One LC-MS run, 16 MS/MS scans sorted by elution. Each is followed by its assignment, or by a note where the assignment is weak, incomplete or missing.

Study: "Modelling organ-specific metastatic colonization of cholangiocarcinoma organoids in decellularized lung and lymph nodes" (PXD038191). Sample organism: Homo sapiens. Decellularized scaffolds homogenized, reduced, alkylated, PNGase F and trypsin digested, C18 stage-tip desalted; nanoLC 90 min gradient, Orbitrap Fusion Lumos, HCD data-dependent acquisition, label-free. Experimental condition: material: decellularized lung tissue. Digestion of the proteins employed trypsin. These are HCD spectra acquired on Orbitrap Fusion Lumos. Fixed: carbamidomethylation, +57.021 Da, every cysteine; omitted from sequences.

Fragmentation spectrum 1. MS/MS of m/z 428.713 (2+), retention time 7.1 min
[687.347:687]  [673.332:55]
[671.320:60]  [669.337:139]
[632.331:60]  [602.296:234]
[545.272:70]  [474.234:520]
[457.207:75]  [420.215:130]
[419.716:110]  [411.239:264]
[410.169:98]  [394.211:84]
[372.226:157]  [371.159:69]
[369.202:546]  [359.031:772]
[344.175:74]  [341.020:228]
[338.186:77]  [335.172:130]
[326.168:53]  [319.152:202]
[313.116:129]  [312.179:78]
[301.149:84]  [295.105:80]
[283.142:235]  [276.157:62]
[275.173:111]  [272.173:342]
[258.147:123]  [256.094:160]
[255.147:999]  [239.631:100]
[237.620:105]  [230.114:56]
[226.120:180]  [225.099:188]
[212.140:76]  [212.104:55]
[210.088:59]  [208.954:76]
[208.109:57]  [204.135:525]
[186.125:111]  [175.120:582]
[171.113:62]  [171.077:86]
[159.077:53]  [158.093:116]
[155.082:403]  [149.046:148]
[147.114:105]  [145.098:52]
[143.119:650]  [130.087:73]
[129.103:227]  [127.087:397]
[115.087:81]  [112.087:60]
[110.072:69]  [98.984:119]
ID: not identified
Measured neutral mass: 855.411 Da

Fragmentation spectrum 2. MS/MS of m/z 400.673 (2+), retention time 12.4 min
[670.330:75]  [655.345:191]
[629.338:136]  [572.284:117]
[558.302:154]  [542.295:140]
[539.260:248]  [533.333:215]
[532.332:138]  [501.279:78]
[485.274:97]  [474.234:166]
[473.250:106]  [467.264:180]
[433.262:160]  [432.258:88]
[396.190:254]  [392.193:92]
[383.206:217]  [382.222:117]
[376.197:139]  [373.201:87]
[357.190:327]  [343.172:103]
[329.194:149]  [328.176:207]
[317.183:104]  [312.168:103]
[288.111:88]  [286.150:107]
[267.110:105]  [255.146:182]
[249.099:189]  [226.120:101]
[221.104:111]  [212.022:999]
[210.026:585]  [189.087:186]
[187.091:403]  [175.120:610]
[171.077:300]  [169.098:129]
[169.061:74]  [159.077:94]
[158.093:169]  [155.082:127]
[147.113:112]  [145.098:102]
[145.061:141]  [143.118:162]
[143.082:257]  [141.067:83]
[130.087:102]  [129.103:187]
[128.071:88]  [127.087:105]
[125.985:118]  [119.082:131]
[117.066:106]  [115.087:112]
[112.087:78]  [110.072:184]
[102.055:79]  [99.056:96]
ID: TCYGGSR (confidence 60%); else none of these (confidence 40%)
Measured neutral mass: 799.331 Da
Explained peaks:
112.087  imm. R-NH3
158.093  y(1)-NH3
175.120  y(1)
376.197  y(4)
539.260  y(5)

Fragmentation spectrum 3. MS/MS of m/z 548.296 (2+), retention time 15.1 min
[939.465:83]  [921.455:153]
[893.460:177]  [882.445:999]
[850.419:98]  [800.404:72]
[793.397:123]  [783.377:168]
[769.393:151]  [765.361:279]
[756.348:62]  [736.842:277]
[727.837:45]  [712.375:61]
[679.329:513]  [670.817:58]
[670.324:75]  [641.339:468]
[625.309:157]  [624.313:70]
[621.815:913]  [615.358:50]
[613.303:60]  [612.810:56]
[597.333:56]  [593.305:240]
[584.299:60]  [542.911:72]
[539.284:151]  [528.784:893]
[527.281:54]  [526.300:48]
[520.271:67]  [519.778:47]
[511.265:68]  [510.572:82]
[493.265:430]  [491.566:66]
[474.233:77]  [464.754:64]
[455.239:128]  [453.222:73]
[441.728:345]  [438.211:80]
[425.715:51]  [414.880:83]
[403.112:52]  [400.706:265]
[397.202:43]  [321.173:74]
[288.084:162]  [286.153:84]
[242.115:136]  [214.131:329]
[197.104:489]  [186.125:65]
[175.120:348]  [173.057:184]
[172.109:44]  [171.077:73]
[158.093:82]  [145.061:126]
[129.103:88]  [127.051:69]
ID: ERPSPGPAAGR picked at isotope +1 (confidence 35%); else none of these (confidence 65%)
Measured neutral mass: 1094.577 Da (M+1 peak)
Explained peaks:
158.093  y(1)-NH3
175.120  y(1)
214.131  y(2)-H2O
286.153  b(2)
511.265  y(6)-NH3
539.284  parent-NH3++
624.313  b(6)
712.375  y(8)

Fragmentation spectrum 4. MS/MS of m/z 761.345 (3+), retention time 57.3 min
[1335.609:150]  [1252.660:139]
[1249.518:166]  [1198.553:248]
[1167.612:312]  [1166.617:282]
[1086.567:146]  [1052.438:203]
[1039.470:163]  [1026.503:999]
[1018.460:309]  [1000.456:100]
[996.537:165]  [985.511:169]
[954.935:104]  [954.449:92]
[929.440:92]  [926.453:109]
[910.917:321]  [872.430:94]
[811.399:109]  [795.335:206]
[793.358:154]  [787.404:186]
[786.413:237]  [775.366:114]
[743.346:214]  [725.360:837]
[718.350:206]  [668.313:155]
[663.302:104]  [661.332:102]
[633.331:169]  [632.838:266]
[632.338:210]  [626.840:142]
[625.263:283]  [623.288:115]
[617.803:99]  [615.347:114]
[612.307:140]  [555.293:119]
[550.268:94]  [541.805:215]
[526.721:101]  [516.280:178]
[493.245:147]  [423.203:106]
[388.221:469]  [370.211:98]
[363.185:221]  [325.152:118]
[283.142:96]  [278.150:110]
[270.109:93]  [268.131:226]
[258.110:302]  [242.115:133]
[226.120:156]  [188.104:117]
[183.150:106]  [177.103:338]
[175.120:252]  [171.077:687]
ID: GFP(+15.99)GSP(+15.99)GSDIHGDPGFP(+15.99)GPPGER (confidence 70%); else none of these (confidence 30%)
Measured neutral mass: 2281.013 Da
Explained peaks:
175.120  y(1)
177.103  a(2)
258.110  int(P(+15.99)GS)
268.131  int(P(+15.99)GP)
270.109  int(GDP)
278.150  y(5)++
363.185  y(7)++
423.203  int(DIHG)
555.293  y(5)
612.307  y(6)
668.313  y(13)++
725.360  y(7)
872.430  y(8)
910.917  y(18)++
929.440  y(9)
1026.503  y(10)
1039.470  y(21)++
1198.553  y(12)
1335.609  y(13)

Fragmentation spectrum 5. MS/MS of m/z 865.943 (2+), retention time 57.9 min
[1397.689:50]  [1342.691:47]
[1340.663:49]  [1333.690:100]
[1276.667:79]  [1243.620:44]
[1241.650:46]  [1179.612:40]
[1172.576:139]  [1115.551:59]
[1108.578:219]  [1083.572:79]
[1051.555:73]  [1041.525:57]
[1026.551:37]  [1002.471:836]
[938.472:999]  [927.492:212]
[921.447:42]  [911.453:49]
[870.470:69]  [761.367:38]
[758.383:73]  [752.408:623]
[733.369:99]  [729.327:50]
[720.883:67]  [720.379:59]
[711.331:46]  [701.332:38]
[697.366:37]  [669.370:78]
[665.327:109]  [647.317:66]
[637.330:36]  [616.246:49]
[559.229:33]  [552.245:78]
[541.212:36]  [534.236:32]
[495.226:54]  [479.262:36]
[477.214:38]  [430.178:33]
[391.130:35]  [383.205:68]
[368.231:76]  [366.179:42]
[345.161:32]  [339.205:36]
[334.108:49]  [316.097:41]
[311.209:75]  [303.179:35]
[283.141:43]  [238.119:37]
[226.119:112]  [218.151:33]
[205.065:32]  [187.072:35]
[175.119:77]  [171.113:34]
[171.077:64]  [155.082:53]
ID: AGYPTGTGVGPQ(+0.98)AAAAAAAK (confidence 75%); else none of these (confidence 25%)
Measured neutral mass: 1729.871 Da
Explained peaks:
218.151  y(2)
720.379  y(17)++
720.883  y(17)++ isotope
870.470  y(10)
927.492  y(11)
1026.551  y(12)
1083.572  y(13)
1241.650  y(15)
1342.691  y(16)

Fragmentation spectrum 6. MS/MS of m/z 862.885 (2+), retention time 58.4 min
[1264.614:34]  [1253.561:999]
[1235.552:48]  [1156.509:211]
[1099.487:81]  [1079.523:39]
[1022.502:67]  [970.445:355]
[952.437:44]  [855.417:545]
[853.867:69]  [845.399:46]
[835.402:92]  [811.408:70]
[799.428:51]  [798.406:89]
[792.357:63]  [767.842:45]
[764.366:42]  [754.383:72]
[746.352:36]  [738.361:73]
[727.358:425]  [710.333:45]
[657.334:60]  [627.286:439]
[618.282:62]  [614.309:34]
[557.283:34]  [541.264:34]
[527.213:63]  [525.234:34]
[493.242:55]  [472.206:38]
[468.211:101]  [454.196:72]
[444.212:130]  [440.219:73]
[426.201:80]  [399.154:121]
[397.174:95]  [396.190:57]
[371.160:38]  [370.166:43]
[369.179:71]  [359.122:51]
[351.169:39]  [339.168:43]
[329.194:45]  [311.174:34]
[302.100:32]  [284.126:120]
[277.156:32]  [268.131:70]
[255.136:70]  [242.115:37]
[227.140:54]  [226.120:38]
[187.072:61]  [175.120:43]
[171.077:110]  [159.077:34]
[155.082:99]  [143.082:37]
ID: GEN(+0.98)GLPGEN(+0.98)GAP(+15.99)GPMGPR (confidence 99%)
Modified residues: deamidation on N3, deamidation on N9 and oxidation on P12; Cleavages seen: 13 of 17; Source protein: Collagen alpha-1(III) chain (COL3A1, P02461); Measured neutral mass: 1723.755 Da; Residues the ladder does not order: G1-E2, G10-A11, P14-M15, G16-P17
Explained peaks:
143.082  int(P(+15.99)G-CO)
155.082  int(PG)
159.077  a(2)
171.077  int(P(+15.99)G)
175.120  y(1)
187.072  b(2)
242.115  int(GAP(+15.99))
268.131  int(P(+15.99)GP)
284.126  int(PGE)
302.100  b(3)
329.194  y(3)
339.168  int(AP(+15.99)GP)
359.122  b(4)
399.154  int(PGEN(+0.98))
444.212  a(5)
454.196  b(5)-H2O
472.206  b(5)
527.213  int(PGEN(+0.98)GA)
557.283  y(5)
614.309  y(6)
618.282  y(13)-H2O++
627.286  y(13)++
710.333  y(7)-NH3
727.358  y(7)
855.417  y(9)
970.445  y(10)
1099.487  y(11)
1156.509  y(12)
1235.552  y(13)-H2O
1253.561  y(13)

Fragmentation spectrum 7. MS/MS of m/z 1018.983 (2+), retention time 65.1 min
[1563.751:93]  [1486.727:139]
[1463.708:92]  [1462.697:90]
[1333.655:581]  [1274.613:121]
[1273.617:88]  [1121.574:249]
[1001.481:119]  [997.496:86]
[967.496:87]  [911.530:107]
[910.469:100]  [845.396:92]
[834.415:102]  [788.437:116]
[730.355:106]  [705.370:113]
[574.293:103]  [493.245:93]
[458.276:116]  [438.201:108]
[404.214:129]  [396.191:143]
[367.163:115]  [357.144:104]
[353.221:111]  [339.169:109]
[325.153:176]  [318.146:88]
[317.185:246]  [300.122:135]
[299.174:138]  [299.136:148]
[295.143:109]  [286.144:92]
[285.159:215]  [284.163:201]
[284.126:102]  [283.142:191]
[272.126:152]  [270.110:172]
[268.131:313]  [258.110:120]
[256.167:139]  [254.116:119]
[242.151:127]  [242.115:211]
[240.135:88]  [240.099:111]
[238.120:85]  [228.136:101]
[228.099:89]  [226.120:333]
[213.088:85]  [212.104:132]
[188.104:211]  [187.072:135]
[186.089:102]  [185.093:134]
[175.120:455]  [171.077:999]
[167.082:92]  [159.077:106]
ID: VN(+0.98)ASTTEPN(+0.98)STVEQSALMR (confidence 45%); else VNASTTEPN(+0.98)STVEQSALMR picked at isotope +1 (confidence 40%); else none of these (confidence 15%)
The 1 Da shift has two readings: isotope or deamidation.
Source protein: Laminin subunit beta-1 (LAMB1, P07942); Measured neutral mass: 2035.951 Da
Explained peaks for the first candidate:
175.120  y(1)
268.131  b(3)-H2O
286.144  b(3)
300.122  int(PN(+0.98)S)
705.370  y(6)
834.415  y(7)
1121.574  y(10)
1333.655  y(12)
1462.697  y(13)
1463.708  y(13) isotope
1563.751  y(14)

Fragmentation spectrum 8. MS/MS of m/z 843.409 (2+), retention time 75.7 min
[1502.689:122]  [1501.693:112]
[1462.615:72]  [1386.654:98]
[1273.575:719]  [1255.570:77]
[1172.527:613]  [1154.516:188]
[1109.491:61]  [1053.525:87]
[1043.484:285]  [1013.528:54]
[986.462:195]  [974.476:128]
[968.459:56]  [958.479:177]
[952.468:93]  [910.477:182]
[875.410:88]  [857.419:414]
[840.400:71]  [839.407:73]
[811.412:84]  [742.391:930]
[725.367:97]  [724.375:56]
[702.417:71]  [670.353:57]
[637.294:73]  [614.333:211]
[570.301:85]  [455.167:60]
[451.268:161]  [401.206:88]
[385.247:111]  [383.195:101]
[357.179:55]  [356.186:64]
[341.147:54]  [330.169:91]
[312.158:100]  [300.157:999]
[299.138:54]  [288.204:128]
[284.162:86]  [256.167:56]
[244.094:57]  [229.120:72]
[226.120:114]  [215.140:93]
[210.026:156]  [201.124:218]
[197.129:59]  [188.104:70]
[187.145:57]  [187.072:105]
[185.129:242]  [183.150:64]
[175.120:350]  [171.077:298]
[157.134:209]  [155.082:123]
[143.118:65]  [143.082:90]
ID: LAN(+0.98)LTQ(+0.98)GEDQYYLR (confidence 99%)
Modified residues: deamidation on N3 and deamidation on Q6; Cleavages seen: 12 of 13; Source protein: Clusterin (CLU, P10909); Measured neutral mass: 1684.803 Da; Residues the ladder does not order: L1-A2
Explained peaks:
157.134  a(2)
175.120  y(1)
185.129  b(2)
187.072  int(AN(+0.98))
187.145  int(LT-CO)
197.129  int(LT-H2O)
201.124  int(N(+0.98)L-CO)
215.140  int(LT)
229.120  int(N(+0.98)L)
244.094  int(DQ)
288.204  y(2)
300.157  b(3)
312.158  int(N(+0.98)LT-H2O)
330.169  int(N(+0.98)LT)
401.206  int(AN(+0.98)LT)
451.268  y(3)
614.333  y(4)
637.294  y(10)++
725.367  y(5)-NH3
742.391  y(5)
839.407  y(6)-H2O
840.400  y(6)-NH3
857.419  y(6)
968.459  y(7)-H2O
986.462  y(7)
1043.484  y(8)
1154.516  y(9)-H2O
1172.527  y(9)
1255.570  y(10)-H2O
1273.575  y(10)
1386.654  y(11)
1501.693  y(12)
1502.689  y(12) isotope

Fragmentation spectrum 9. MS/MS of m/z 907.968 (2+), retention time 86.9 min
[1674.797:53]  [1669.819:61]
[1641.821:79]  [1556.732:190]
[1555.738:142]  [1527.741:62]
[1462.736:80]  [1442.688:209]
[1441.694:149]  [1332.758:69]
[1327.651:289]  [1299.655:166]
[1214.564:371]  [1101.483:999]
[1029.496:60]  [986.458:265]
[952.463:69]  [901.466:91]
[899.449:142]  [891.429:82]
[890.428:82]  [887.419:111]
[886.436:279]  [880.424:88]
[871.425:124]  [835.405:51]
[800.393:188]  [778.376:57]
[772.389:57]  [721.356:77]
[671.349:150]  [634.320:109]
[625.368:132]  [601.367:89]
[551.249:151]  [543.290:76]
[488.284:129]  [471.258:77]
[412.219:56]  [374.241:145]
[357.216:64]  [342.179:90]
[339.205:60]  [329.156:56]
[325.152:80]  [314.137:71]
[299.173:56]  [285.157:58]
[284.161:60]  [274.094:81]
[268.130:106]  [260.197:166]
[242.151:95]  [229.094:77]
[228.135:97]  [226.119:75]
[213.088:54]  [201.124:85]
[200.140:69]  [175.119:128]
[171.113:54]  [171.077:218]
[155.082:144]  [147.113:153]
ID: GRDTLQEAN(+0.98)DILNNLK (confidence 98%)
Modified residues: deamidation on N9; Cleavages seen: 12 of 15; Source protein: Laminin subunit gamma-1 (LAMC1, P11047); Measured neutral mass: 1813.921 Da; Residues the ladder does not order: G1-D3, T4-L5
Explained peaks:
147.113  y(1)
200.140  int(LN-CO)
228.135  int(LN)
229.094  int(NN)
242.151  int(LQ)
260.197  y(2)
329.156  b(3)
342.179  int(LNN)
357.216  y(3)-NH3
374.241  y(3)
471.258  y(4)-NH3
488.284  y(4)
543.290  b(5)
551.249  b(10)++
601.367  y(5)
671.349  b(6)
721.356  b(13)++
778.376  b(14)++
800.393  b(7)
871.425  b(8)
899.449  parent-NH3++
986.458  b(9)
1101.483  b(10)
1214.564  b(11)
1299.655  a(12)
1327.651  b(12)
1441.694  b(13)
1442.688  b(13) isotope
1527.741  a(14)
1555.738  b(14)
1556.732  b(14) isotope

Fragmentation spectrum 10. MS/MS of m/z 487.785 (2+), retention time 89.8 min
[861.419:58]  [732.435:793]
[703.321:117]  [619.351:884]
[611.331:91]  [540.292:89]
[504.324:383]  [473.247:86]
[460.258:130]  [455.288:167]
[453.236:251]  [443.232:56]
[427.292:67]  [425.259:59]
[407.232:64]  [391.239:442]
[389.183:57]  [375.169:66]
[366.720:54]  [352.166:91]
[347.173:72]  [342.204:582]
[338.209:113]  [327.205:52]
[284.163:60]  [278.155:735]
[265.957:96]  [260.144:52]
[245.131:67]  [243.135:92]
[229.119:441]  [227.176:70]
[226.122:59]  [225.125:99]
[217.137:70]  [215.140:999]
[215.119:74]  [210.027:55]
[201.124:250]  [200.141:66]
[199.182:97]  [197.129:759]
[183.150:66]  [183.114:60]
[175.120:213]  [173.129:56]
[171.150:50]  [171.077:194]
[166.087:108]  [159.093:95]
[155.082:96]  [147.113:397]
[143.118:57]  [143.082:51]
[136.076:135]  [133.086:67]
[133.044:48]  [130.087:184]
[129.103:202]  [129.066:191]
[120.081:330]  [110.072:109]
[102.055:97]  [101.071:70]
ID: EILDIIMK (confidence 99%)
Modified residues: none; Cleavages seen: 6 of 7; Source protein: Collagen alpha-1(VI) chain (COL6A1, P12109); Measured neutral mass: 973.555 Da; Peptide ends: one end was not made by the enzyme; Residues the ladder does not order: E1-I2
Explained peaks:
102.055  a(1)
129.103  y(1)-H2O
130.087  y(1)-NH3
147.113  y(1)
199.182  int(IL-CO)
201.124  int(LD-CO)
215.140  a(2)
217.137  int(IM-CO)
225.125  b(2)-H2O
227.176  int(IL)
229.119  int(LD)
243.135  b(2)
245.131  int(IM)
260.144  y(2)-H2O
278.155  y(2)
338.209  b(3)-H2O
342.204  int(ILD)
366.720  y(6)++
391.239  y(3)
453.236  b(4)-H2O
455.288  int(ILDI)
473.247  int(DIIM)
504.324  y(4)
619.351  y(5)
732.435  y(6)

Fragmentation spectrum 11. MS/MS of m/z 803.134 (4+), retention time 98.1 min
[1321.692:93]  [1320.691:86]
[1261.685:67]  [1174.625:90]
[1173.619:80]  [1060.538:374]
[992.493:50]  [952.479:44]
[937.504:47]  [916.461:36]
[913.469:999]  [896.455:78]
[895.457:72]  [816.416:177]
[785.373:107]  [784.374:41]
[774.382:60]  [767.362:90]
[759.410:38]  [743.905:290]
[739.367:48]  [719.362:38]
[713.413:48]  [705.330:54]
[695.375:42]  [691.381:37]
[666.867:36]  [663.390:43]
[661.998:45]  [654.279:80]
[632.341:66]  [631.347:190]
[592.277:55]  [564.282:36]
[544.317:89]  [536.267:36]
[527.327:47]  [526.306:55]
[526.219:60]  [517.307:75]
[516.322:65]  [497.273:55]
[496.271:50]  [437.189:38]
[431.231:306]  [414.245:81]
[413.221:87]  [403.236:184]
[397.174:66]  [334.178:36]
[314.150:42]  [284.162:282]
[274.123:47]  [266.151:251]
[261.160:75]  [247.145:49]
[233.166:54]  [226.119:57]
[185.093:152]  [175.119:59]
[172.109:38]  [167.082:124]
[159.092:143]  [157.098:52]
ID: FN(+0.98)STLGPSEEQEESWPGAPGGLSHWLPAAR picked at isotope +1 (confidence 80%); else FNSTLGPSEEQ(+0.98)EESWPGAPGGLSHWLPAAR picked at isotope +1 (confidence 10%)
Source protein: EMILIN-1 (EMILIN1, Q9Y6C2); Measured neutral mass: 3208.507 Da (M+1 peak)
Explained peaks for the first candidate:
159.092  imm. W
175.119  y(1)
226.119  int(PGA)
284.162  y(7)+++
414.245  y(4)
496.271  y(15)+++
527.327  y(5)
631.347  y(12)++
666.867  y(13)++
695.375  y(14)++
713.413  y(6)
743.905  y(15)++
937.504  y(8)
1261.685  y(12)

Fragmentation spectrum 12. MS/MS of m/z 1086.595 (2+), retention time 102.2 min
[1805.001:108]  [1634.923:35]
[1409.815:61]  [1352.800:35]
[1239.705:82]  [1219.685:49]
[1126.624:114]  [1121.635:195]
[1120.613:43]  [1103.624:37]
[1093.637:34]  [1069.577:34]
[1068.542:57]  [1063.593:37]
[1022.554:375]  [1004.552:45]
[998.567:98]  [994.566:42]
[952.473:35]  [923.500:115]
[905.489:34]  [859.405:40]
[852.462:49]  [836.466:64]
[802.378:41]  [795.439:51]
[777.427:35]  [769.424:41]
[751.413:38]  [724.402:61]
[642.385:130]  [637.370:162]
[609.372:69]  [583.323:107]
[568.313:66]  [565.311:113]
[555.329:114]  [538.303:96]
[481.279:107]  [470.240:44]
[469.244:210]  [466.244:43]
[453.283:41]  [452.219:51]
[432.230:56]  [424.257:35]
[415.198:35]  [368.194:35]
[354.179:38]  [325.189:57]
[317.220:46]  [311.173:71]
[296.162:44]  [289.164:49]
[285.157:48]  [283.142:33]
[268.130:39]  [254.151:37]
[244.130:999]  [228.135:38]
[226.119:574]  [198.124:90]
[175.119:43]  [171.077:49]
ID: AGAGLGGVPGVGGLGVSAGAVVPQPGA (confidence 90%)
Modified residues: none; Cleavages seen: 9 of 26; Source protein: Elastin (ELN, P15502); Measured neutral mass: 2171.175 Da; Peptide ends: one end was not made by the enzyme; Residues the ladder does not order: A1-V8, P9-V11, G12-L14, S17-A18, G19-V21, P23-Q24, P25-A27
Explained peaks:
226.119  y(3)-H2O
228.135  int(GLG)
244.130  y(3)
254.151  int(GVP)
283.142  int(QPG)
285.157  int(GLGG)
311.173  int(GGVP)
325.189  int(VPQ)
354.179  y(4)-H2O
368.194  int(PGVGG)
424.257  int(VVPQ)
452.219  y(5)-NH3
466.244  b(7)-H2O
469.244  y(5)
481.279  int(PGVGGL)
555.329  a(8)
565.311  b(8)-H2O
568.313  y(6)
583.323  b(8)
795.439  y(9)
836.466  b(11)
1063.593  b(14)
1120.613  b(15)
1219.685  b(16)

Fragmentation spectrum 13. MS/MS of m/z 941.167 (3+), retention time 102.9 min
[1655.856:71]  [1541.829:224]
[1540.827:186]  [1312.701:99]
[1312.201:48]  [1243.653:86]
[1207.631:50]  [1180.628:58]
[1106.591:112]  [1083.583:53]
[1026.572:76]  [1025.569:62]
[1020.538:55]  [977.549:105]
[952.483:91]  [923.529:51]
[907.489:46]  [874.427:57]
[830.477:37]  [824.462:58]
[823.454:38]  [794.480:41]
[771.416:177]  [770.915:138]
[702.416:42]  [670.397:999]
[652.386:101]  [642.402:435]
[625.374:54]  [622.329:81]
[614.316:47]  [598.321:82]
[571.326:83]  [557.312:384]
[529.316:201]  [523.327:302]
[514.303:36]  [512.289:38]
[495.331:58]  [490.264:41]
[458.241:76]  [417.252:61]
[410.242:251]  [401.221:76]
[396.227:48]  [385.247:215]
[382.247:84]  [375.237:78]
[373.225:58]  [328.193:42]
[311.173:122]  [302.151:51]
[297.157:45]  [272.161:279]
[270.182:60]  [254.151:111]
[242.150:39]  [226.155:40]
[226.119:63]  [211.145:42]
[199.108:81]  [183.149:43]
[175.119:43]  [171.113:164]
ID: TPPLSSTQLQIDPSLHEFQLVDLSR (confidence 90%)
Modified residues: none; Cleavages seen: 11 of 24; Source protein: Basement membrane-specific heparan sulfate proteoglycan core protein (HSPG2, P98160); Measured neutral mass: 2820.479 Da; Peptide ends: one end was not made by the enzyme; Residues the ladder does not order: T1-P2, P3-I11, P13-L15, L20-V21, L23-S24
Explained peaks:
171.113  a(2)
175.119  y(1)
199.108  b(2)
375.237  y(3)
490.264  y(4)
571.326  y(5)-H2O
614.316  int(PLSSTQ)
622.329  y(10)++
702.416  y(6)
770.915  y(13)++
771.416  y(13)++ isotope
830.477  y(7)
907.489  b(9)-H2O
977.549  y(8)
1106.591  y(9)
1243.653  y(10)
1312.201  y(23)++
1312.701  y(23)++ isotope
1540.827  y(13)
1541.829  y(13) isotope
1655.856  y(14)

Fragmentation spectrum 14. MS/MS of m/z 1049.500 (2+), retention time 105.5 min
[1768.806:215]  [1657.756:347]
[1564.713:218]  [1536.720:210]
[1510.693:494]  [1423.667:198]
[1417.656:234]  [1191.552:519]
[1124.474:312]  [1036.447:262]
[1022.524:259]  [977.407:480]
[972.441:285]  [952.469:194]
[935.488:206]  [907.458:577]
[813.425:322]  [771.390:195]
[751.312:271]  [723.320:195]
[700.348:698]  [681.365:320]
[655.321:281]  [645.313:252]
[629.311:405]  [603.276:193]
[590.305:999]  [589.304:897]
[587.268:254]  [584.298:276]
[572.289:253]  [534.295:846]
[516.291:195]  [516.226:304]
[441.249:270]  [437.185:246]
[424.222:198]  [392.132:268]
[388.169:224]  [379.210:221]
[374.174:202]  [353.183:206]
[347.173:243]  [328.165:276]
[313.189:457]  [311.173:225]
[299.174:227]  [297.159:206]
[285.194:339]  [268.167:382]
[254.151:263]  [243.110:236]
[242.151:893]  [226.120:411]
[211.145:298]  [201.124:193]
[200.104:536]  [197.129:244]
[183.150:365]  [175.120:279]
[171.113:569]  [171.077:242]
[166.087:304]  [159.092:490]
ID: IGAAQFSDTYHPEFPLGTF (confidence 99%)
Modified residues: none; Cleavages seen: 10 of 18; Source protein: Collagen alpha-6(VI) chain (COL6A6, A6NMZ7); Measured neutral mass: 2096.985 Da; Peptide ends: one end was not made by the enzyme; Residues the ladder does not order: I1-G2, D8-H11, P12-E13, P15-T18
Explained peaks:
166.087  y(1)
171.113  b(2)
200.104  int(GAA)
242.151  b(3)
268.167  int(PLG)
285.194  a(4)
313.189  b(4)
328.165  int(GAAQ)
347.173  int(AQF)
374.174  int(PEF)
424.222  b(5)-NH3
441.249  b(5)
534.295  y(5)
587.268  b(11)-H2O++
681.365  y(6)
907.458  y(8)
1191.552  b(11)
1417.656  b(13)
1423.667  y(12)
1510.693  y(13)
1536.720  a(14)
1564.713  b(14)
1657.756  y(14)
1768.806  y(15)-NH3

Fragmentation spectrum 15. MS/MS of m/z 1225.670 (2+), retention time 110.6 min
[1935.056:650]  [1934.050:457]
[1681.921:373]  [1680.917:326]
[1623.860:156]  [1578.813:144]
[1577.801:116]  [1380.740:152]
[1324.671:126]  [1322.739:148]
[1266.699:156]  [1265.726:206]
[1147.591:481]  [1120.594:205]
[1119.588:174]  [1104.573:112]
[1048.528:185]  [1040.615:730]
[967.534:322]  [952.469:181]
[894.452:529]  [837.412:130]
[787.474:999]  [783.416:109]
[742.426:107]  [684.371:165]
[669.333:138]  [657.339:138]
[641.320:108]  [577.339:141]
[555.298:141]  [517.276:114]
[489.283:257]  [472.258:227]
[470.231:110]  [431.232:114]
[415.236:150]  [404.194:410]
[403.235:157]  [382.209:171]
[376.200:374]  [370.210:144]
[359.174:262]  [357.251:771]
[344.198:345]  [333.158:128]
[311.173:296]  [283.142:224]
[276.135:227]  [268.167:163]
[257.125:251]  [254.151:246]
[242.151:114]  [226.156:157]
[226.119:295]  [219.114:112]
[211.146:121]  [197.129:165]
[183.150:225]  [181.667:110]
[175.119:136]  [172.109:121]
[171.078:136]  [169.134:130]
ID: GAFAGIPGVGPFGGPQPGVPLGYPIK (confidence 90%)
Modified residues: none; Cleavages seen: 10 of 25; Source protein: Elastin (ELN, P15502); Measured neutral mass: 2449.325 Da; Peptide ends: one end was not made by the enzyme; Residues the ladder does not order: G1-F3, A4-G5, P7-V9, G10-G13, P15-Q16, P17-V19, P20-L21, G22-Y23, P24-K26
Explained peaks:
242.151  int(AGI)
254.151  int(PGV)
268.167  int(GIP)
276.135  b(3)
283.142  int(GPQ)
311.173  int(PGVG)
357.251  y(3)
359.174  int(GPFG)
376.200  a(5)
382.209  int(QPGV)
404.194  b(5)
431.232  int(PLGY)
489.283  a(6)
517.276  b(6)
555.298  int(PGVGPF)
577.339  y(5)
787.474  y(7)
967.534  y(20)++
1040.615  y(10)
1265.726  y(12)
1322.739  y(13)
1680.917  y(17)
1681.921  y(17) isotope
1934.050  y(20)
1935.056  y(20) isotope

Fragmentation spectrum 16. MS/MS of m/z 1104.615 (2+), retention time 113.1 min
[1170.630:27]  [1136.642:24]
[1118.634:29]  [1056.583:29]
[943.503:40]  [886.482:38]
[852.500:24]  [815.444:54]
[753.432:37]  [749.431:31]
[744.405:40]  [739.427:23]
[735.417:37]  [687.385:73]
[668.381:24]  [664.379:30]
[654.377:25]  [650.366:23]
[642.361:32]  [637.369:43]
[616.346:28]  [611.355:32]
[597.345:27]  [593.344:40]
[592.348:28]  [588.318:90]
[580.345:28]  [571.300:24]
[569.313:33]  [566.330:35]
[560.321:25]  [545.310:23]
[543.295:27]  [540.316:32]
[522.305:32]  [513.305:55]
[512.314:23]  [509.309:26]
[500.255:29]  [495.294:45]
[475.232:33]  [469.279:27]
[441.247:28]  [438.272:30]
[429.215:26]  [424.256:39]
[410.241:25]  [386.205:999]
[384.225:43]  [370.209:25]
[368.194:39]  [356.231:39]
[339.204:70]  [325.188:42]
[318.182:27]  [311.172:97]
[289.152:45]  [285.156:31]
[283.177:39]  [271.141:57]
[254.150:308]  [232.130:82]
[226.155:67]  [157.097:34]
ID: AAQFGLVGAAGLGGLGVGGLGVPGVGG (confidence 99%)
Modified residues: none; Cleavages seen: 13 of 26; Source protein: Elastin (ELN, P15502); Measured neutral mass: 2207.215 Da; Peptide ends: one end was not made by the enzyme; Residues the ladder does not order: A1-Q3, F4-G5, L15-V22, V25-G27
Explained peaks:
157.097  int(VG)
232.130  y(3)
254.150  int(GVP)
271.141  b(3)
285.156  int(GLGG)
289.152  y(4)
311.172  int(GVPG)
318.182  int(FGL)
386.205  y(5)
475.232  b(5)
560.321  a(6)
588.318  b(6)
687.385  b(7)
744.405  b(8)
815.444  b(9)
886.482  b(10)
943.503  b(11)
1056.583  b(12)
1170.630  b(14)